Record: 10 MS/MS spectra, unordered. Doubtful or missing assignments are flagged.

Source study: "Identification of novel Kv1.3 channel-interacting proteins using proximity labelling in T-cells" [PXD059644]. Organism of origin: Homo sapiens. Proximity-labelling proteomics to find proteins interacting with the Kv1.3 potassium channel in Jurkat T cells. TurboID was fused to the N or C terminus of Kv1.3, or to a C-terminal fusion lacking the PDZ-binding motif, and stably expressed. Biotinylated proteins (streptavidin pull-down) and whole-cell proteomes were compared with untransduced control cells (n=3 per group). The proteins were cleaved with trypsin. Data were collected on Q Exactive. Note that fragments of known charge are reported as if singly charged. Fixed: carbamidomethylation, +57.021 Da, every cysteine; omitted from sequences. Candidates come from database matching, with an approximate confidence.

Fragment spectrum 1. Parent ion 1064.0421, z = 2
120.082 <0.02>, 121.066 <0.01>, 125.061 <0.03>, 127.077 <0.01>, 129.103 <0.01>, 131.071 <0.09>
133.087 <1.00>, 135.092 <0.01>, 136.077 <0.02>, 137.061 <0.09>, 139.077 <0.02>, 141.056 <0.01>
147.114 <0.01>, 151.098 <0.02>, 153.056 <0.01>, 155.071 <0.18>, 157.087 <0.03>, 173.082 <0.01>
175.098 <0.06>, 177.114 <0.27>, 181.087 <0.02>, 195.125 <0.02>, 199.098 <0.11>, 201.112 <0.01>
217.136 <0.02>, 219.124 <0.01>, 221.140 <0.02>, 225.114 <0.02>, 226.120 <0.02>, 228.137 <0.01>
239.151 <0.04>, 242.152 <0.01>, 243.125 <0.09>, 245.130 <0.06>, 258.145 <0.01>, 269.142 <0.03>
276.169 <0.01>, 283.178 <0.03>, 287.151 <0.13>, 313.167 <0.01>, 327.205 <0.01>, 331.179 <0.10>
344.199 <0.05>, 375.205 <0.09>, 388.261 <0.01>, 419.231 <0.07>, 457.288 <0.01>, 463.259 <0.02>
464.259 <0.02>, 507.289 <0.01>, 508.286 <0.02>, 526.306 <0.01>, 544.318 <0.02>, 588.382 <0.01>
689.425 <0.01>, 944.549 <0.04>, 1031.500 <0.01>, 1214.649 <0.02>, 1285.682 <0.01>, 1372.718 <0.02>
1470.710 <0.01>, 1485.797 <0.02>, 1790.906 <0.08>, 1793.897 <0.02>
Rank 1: LSPFVLSAGSGS[Phospho]PSATSILQK
Probability: 0.80
Other possibilities: LSPFVLSAGS[Phospho]GSPSATSILQK (0.05)
Assigned peaks, assuming the first: y9 944.549, y13-H3PO4 1214.649, imm. F 120.082, y15-H3PO4 1372.718, b5 544.318, y16-H3PO4 1485.797, y14-H3PO4 1285.682, y6 689.425, y1 147.114, y2-NH3 258.145, y10-H3PO4 2+ 507.289, y15 1470.710, y3 388.261, y1-H2O 129.103, y5 588.382, b5-H2O 526.306

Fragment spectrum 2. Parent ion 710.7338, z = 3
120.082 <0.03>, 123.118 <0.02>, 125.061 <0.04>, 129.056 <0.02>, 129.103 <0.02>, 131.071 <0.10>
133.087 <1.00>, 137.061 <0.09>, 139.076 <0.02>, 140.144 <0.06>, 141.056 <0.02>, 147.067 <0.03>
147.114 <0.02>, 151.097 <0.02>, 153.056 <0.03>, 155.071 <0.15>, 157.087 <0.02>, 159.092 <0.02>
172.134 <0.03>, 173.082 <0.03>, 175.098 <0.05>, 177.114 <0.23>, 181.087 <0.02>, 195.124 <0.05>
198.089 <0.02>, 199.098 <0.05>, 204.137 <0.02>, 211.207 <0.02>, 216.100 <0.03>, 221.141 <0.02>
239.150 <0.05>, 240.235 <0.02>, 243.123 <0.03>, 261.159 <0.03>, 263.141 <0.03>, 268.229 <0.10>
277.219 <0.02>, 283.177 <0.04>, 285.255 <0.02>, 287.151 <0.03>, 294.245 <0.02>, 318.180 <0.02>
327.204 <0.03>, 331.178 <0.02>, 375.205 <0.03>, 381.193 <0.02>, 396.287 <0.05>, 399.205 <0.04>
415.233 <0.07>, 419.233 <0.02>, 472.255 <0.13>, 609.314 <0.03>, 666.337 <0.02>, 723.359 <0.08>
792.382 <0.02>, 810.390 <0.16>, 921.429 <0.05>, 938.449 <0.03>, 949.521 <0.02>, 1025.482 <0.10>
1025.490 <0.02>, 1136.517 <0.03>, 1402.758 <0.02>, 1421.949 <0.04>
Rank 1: GGTVAGAAPTFFVILKQPGNGK
Probability: 0.80
Other possibilities: none of these (0.20)
Assigned peaks: y5 472.255, imm. F 120.082, y4 375.205, b3 216.100, y1-H2O 129.103, y1 147.114, b3-H2O 198.089, y2 204.137, y3 318.180

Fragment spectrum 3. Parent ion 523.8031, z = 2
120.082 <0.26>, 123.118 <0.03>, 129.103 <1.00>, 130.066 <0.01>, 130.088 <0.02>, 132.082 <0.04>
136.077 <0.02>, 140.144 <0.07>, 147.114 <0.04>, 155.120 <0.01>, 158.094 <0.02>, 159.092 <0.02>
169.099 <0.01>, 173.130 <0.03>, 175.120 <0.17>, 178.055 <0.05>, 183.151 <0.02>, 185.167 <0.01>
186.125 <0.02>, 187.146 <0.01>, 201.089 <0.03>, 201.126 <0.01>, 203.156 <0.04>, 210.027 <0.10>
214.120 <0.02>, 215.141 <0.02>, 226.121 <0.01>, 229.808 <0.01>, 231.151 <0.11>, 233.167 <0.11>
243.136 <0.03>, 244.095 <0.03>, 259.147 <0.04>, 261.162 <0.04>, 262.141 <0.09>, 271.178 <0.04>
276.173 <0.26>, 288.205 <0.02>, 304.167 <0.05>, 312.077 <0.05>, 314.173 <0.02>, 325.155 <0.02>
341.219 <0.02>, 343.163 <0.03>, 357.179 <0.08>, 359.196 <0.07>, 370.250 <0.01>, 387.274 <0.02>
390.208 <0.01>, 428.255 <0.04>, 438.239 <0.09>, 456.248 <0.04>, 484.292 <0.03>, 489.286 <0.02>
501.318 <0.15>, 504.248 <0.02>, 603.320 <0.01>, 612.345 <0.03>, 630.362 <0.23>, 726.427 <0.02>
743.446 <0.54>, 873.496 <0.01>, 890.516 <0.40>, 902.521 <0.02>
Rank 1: RFLNVIER
Probability: 0.75
Other possibilities: none of these (0.25)
Assigned peaks: b6 743.446, y7 890.516, imm. F 120.082, b5 630.362, y1 175.120, y2 304.167, internal NVIE 456.248, y5-H2O 612.345, y1-NH3 158.094, b6-NH3 726.427, y7-NH3 873.496

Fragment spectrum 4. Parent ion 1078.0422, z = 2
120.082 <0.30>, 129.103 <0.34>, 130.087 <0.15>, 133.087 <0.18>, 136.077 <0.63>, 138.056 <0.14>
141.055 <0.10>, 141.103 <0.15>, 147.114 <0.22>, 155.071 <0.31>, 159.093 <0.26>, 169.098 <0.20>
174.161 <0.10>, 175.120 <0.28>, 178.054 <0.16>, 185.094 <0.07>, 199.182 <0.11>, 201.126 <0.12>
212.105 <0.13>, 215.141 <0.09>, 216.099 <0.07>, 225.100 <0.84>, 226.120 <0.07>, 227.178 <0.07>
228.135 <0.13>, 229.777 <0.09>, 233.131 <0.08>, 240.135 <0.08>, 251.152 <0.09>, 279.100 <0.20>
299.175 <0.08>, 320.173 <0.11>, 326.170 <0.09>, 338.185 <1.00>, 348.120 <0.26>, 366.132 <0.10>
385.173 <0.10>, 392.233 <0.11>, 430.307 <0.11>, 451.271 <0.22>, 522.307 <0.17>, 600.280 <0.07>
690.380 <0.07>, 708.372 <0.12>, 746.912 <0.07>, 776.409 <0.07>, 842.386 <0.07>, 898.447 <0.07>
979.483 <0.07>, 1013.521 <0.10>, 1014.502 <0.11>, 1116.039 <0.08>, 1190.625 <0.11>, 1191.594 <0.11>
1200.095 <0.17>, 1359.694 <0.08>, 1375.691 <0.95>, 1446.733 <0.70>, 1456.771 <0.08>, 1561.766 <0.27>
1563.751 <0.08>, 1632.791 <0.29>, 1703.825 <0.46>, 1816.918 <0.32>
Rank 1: SHLLAADAPSSAAWVQTLCR at M+1
Probability: 0.99
PTMs: only the fixed ones; Monoisotopic mass: 2153.0688 Da; Intensity explained: 57%; Order not shown by the fragments: S1-H2, P9-S10, S11-W14, V15-C19
Assigned peaks: b3 338.185, y12 1375.691, b2 225.100, y13 1446.733, y16 1703.825, y17 1816.918, y15 1632.791, y1 175.120, y14 1561.766, imm. W 159.093, b4 451.271, internal AP 169.098, b5 522.307, internal AP-CO 141.103, internal VQ 228.135, b7 708.372, b3-H2O 320.173, internal LL-CO 199.182, y10 1191.594, internal HL 251.152, internal TL 215.141, internal PS 185.094, internal PSSAAW 600.280, internal LL 227.178, y6 776.409

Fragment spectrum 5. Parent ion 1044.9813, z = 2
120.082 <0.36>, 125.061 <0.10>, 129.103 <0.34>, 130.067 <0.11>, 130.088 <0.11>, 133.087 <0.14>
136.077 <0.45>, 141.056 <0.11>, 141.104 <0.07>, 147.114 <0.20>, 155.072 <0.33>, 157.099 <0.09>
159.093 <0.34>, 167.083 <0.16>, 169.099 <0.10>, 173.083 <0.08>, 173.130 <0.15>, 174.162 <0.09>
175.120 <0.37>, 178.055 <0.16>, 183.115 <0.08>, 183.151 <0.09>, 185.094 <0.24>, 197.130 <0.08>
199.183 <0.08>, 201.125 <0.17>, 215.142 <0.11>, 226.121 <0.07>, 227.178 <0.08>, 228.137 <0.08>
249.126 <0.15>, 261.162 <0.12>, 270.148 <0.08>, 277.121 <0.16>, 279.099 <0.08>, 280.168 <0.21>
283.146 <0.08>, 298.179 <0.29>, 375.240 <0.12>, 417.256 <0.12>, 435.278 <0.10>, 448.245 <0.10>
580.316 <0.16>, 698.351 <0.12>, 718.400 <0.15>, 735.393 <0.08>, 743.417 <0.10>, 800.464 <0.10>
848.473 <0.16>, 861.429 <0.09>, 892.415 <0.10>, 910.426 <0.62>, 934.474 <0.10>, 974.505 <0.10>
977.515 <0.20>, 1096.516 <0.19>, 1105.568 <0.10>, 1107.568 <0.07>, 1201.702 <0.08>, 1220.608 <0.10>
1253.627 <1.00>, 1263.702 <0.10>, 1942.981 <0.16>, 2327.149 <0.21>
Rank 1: PSIFYQQEWPDSYATEK
Probability: 0.90
PTMs: none; Monoisotopic mass: 2087.9476 Da; Precursor error: +0.2 ppm; Intensity explained: 34%; Order not shown by the fragments: P1-S2, F4-W9, P10-Y13, A14-E16
Assigned peaks: y8 910.426, imm. Y 136.077, imm. F 120.082, y1-H2O 129.103, imm. W 159.093, b3 298.179, b2 185.094, b3-H2O 280.168, y1 147.114, b2-H2O 167.083, y1-NH3 130.088, y4 448.245, y8-H2O 892.415, a2 157.099

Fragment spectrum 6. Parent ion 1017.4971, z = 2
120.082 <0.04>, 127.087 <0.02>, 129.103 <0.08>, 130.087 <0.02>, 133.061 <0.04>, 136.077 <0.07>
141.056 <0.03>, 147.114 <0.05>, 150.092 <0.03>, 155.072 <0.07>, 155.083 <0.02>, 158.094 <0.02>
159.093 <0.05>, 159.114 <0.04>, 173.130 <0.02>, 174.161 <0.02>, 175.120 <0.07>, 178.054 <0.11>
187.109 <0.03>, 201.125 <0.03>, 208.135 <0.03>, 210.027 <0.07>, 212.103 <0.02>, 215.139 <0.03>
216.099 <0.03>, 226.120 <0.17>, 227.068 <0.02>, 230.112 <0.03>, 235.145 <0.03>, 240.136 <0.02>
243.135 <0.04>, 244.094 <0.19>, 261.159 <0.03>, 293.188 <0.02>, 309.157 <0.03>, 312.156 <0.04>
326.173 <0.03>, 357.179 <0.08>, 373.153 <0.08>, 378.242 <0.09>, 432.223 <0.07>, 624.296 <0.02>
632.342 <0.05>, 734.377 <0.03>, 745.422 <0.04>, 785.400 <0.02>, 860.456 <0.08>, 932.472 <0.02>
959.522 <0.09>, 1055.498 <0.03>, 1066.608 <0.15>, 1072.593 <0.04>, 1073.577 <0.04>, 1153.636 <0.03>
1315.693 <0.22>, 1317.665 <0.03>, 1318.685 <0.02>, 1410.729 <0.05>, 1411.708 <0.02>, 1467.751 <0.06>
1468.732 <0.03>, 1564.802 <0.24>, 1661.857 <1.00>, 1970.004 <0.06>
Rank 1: PQM[Oxidation]PPGPCSPGPLAQLQSR
Probability: 0.90
PTMs: oxidation on M3; Monoisotopic mass: 2032.9823 Da; Precursor error: -1.3 ppm; Intensity explained: 46%; Order not shown by the fragments: P1-Q2, P7-C8, P10-S18
Assigned peaks: y16 1661.857, y15 1564.802, b2 226.120, y10 1066.608, b3 373.153, y1 175.120, y14 1467.751, y13 1410.729, y11 1153.636, b3-CH4SO 309.157, y14 2+ 734.377, internal QS 216.099, y1-NH3 158.094, internal PG 155.083, internal PG-CO 127.087

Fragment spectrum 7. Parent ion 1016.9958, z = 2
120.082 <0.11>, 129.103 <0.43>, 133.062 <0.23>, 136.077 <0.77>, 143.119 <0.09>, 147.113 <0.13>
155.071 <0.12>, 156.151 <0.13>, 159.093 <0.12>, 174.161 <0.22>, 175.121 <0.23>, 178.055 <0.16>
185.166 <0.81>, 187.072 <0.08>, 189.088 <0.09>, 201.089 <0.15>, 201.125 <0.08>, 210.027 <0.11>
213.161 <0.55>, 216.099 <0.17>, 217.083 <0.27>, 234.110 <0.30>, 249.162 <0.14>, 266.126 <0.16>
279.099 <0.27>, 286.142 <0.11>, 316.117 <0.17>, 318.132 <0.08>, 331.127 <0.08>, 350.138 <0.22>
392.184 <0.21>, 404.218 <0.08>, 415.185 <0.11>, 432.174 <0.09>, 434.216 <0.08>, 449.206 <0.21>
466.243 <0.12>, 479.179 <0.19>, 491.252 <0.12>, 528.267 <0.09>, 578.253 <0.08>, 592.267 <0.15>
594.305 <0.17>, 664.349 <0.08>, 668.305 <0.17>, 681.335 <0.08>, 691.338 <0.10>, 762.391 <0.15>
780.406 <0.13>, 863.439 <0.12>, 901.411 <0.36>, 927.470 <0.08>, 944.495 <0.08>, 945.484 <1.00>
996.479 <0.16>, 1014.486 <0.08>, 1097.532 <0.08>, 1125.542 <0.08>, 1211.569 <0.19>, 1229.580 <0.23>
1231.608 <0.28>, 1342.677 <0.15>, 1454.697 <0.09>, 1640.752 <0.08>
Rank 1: VLYDAEISQIHQSVTDTN
Probability: 0.90
PTMs: none; Monoisotopic mass: 2031.9749 Da; Precursor error: +1.0 ppm; Intensity explained: 55%; Order not shown by the fragments: V1-L2, Y3-D4, A5-E6, S8-Q9, H11-D16
Assigned peaks: a2 185.166, imm. Y 136.077, b2 213.161, y8 901.411, y2 234.110, y2-NH3 217.083, internal YD 279.099, y11 1229.580, y1 133.062, internal YDA 350.138, internal LYD 392.184, internal YDAE 479.179, y11-H2O 1211.569, y2-H2O 216.099, internal DAE 316.117, y9-H2O 996.479, internal HQ 266.126, internal AE 201.089, y12 1342.677, internal SQIH 466.243, b4 491.252, b6 691.338, y13-NH3 1454.697, y4-H2O 432.174, y9 1014.486, y15-NH3 1640.752, y10-NH3 1125.542, y3-H2O 331.127, internal DA 187.072, internal TDT 318.132, internal IS 201.125

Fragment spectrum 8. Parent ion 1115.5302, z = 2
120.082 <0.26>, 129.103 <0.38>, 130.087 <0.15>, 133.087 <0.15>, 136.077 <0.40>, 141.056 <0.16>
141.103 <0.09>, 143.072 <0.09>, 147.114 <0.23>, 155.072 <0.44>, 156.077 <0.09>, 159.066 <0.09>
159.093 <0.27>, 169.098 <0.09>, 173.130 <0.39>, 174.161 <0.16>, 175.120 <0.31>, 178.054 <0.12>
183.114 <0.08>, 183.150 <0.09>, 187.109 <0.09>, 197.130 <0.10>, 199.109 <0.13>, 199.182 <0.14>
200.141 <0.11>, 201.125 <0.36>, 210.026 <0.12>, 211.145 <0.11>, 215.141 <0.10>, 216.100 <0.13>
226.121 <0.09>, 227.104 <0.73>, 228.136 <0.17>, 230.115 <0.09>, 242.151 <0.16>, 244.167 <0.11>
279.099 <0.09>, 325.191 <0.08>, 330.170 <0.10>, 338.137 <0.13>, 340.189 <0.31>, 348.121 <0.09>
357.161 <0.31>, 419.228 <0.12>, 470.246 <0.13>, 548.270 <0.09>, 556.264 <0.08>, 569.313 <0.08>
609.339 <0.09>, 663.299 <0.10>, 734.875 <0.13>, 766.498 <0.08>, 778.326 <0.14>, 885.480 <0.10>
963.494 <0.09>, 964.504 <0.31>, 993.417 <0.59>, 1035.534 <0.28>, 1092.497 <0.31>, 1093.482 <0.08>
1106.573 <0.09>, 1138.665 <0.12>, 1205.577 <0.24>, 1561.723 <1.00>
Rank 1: SIEPELPMQLVSQDDESGQK
Probability: 0.99
PTMs: none; Monoisotopic mass: 2229.0471 Da; Precursor error: -0.6 ppm; Intensity explained: 43%; Order not shown by the fragments: S1-I2, P4-E5, P7-Q9, S12-Q13, S17-Q19
Assigned peaks: y14 1561.723, y9 993.417, a2 173.130, y1-H2O 129.103, b2 201.125, y10 1092.497, internal IEP 340.189, internal PMQ 357.161, y11 1205.577, y1 147.114, y1-NH3 130.087, y7 778.326, internal LPMQ 470.246, y4 419.228, y6 663.299, b3 330.170, y5 548.270, internal PMQLV 569.313, b5 556.264, b2-H2O 183.114

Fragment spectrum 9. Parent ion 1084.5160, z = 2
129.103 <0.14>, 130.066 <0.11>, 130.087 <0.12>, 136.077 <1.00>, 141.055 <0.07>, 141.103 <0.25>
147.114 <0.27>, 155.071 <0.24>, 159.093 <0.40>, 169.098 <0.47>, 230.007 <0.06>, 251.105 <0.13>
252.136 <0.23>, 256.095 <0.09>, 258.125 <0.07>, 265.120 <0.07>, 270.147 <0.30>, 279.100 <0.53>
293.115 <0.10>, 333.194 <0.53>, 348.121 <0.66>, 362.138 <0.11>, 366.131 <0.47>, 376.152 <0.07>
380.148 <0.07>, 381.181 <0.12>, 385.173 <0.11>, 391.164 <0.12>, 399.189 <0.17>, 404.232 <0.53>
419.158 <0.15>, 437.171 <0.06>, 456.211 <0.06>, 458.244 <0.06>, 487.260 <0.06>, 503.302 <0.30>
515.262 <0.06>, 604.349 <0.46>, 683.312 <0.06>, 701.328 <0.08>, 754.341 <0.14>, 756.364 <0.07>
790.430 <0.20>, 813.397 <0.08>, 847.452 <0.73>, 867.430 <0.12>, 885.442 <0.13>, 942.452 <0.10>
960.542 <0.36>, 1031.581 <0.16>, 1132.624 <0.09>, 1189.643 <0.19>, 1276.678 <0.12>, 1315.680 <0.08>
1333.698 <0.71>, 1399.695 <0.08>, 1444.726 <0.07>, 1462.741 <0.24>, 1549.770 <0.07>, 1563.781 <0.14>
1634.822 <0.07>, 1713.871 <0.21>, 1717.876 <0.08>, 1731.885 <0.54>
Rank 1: none found

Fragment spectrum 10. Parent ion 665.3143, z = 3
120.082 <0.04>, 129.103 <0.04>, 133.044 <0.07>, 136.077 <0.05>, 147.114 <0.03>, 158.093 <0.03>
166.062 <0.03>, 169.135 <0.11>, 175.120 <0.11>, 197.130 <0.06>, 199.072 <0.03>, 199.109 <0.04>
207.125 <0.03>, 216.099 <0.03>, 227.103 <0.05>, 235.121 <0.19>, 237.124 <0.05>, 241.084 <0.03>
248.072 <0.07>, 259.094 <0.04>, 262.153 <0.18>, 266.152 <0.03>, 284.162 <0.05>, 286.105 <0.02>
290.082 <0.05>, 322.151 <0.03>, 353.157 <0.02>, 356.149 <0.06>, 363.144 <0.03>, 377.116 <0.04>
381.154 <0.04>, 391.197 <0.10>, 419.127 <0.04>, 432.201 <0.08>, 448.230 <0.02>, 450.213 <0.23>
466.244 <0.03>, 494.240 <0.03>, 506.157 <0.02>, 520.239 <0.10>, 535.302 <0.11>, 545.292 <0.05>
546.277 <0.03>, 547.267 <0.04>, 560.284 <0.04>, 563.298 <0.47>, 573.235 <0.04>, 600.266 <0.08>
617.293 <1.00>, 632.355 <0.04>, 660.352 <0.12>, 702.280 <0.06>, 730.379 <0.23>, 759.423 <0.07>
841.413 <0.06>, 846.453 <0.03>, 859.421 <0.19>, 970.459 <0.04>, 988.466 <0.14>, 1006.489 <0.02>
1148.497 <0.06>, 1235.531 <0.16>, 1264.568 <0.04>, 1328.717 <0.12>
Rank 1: PHSQIPVSCEELPEESR
Probability: 0.99
PTMs: only the fixed ones; Monoisotopic mass: 1992.9211 Da; Precursor error: -0.0 ppm; Intensity explained: 89%; Order not shown by the fragments: P1-H2
Assigned peaks: y5 617.293, b5 563.298, y6 730.379, b4 450.213, y7 859.421, b2 235.121, y2 262.153, y10 1235.531, y8 988.466, b6 660.352, internal PV-CO 169.135, a5 535.302, y1 175.120, y4 520.239, y3 391.197, y5-NH3 600.266, b4-H2O 432.201, b7 759.423, imm. C(cam) 133.044, internal SC 248.072, y9 1148.497, y7-H2O 841.413, internal PVSCEE 702.280, internal PEE 356.149, internal PV 197.130, internal PVS 284.162, internal PE 227.103, internal CE 290.082, b5-H2O 545.292, internal EE 259.094, internal SCE 377.116, y8-H2O 970.459, internal CEE 419.127, internal PE-CO 199.109, a6 632.355, internal PVSCE 573.235, b11 1264.568, y1-NH3 158.093, b3 322.151, b8 846.453, internal SQ 216.099, b5-NH3 546.277, internal PVS-H2O 266.152, internal HSQI 466.244, a2 207.125, internal EE-H2O 241.084, internal SCEE 506.157, internal HSQ 353.157, b9 1006.489